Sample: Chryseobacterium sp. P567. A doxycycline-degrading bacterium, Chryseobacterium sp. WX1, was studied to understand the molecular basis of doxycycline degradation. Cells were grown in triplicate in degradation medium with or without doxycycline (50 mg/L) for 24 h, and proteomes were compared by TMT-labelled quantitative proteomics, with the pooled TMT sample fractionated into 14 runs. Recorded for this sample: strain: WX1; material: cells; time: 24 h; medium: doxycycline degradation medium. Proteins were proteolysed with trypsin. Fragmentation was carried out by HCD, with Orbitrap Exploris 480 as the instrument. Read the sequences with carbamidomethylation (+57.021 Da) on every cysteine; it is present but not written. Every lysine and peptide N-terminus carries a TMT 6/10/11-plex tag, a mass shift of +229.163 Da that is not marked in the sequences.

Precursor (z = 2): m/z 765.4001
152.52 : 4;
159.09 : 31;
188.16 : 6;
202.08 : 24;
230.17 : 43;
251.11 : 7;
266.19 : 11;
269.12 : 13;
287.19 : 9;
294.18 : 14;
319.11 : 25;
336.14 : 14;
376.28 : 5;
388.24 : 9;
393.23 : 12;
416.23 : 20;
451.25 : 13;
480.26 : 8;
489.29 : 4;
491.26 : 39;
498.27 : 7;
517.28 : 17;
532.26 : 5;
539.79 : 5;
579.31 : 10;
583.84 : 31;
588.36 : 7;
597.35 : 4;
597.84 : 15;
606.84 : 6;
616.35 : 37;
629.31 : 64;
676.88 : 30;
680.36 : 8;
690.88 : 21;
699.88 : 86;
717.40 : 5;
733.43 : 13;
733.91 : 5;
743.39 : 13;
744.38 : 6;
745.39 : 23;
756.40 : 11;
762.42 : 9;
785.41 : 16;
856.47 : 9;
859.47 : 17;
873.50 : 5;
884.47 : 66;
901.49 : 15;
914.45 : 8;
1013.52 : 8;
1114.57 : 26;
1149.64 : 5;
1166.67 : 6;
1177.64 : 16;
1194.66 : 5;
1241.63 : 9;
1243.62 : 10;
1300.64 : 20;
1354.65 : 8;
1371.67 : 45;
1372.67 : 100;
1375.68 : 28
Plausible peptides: {"GETVERPPVWM": "firm, 99%"}
Mods: only the fixed ones
Theoretical neutral mass: 1528.7911 Da
Error: -3.6 ppm
Explained intensity: 51%
Bonds covered: 9 of 10
Measured neutral mass: 1528.786 Da
Cleavage: one end was not made by the enzyme
Residues whose order the peaks leave open: P8-V9
Fragment ions:
159.09 → imm W
230.17 → whole tag
287.19 → b1
294.18 → int(PPV)
336.14 → y2
388.24 → a2
416.23 → b2
451.25 → b6²⁺
480.26 → int(ERPP)
489.29 → a3
491.26 → b7-NH3²⁺
517.28 → b3
532.26 → y4
539.79 → b8-NH3²⁺
588.36 → a4
597.84 → b9²⁺
616.35 → b4
629.31 → y5
690.88 → b10²⁺
717.40 → a5
745.39 → b5
756.40 → p-H2O²⁺
785.41 → y6
873.50 → a6
884.47 → b6-NH3
901.49 → b6
914.45 → y7
1013.52 → y8
1114.57 → y9
1166.67 → a9
1177.64 → b9-NH3
1194.66 → b9
1243.62 → y10